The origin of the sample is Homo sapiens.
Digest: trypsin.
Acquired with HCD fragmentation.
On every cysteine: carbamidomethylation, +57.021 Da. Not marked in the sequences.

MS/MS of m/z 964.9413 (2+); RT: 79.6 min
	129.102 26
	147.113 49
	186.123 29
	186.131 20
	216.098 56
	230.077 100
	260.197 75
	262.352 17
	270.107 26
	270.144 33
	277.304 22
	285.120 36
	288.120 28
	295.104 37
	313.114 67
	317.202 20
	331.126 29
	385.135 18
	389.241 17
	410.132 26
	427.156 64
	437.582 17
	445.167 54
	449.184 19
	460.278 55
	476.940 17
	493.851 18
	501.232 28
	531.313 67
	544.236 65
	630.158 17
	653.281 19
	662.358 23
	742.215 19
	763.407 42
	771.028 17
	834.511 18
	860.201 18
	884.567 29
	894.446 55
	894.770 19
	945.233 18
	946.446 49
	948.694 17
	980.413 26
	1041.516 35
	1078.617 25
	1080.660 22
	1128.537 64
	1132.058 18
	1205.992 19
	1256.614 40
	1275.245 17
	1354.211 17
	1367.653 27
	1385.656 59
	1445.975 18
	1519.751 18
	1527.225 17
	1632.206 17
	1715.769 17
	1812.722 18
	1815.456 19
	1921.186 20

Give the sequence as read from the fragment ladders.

Converting the precursor at m/z 964.9413 (2+) to neutral mass gives 1927.868 Da.

y series from the C-terminal end, starting value H2O + H+ (19.018):
y1 147.113: +128.095 = K
y2 260.197: +113.084 = L/I
y3 389.241: +129.044 = E
y4 460.278: +71.037 = A
y5 531.313: +71.035 = A
y6 662.358: +131.045 = M
y7 763.407: +101.049 = T
y8 894.446: +131.039 = M
y9 1041.516: +147.070 = F
y10 1128.537: +87.021 = S
y11 1256.614: +128.077 = Q
y12 1385.656: +129.042 = E
Going from the last y ion to the whole peptide (MH+): 543.22 = a gap (residues unknown)

Reading the b ions from the N-terminus, with a proton (1.007) as the start:
b2 230.077: +229.070 = a mass that would fit D + N
b3 331.126: +101.049 = T
b4 445.167: +114.041 = N
b5 544.236: +99.069 = V

What the steps support is [229.070]TNVEQSFMTMAAELK; they leave the rest open. Read L as L or I.

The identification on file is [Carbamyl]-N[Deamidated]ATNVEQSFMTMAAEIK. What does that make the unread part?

The gap of 229.070 is [Carbamyl]-N[Deamidated]A, calculated 229.070.
Calculated mass 1927.866 Da; observed 1927.868 Da.

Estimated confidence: 99%
Marked peaks: 129.102 y1-H2O; 147.113 y1; 216.098 int TN; 230.077 b2; 260.197 y2; 313.114 b3-H2O; 331.126 b3; 389.241 y3; 427.156 b4-H2O; 445.167 b4; 460.278 y4; 531.313 y5; 544.236 b5; 662.358 y6; 763.407 y7; 894.446 y8; 1041.516 y9; 1128.537 y10; 1256.614 y11; 1367.653 y12-H2O; 1385.656 y12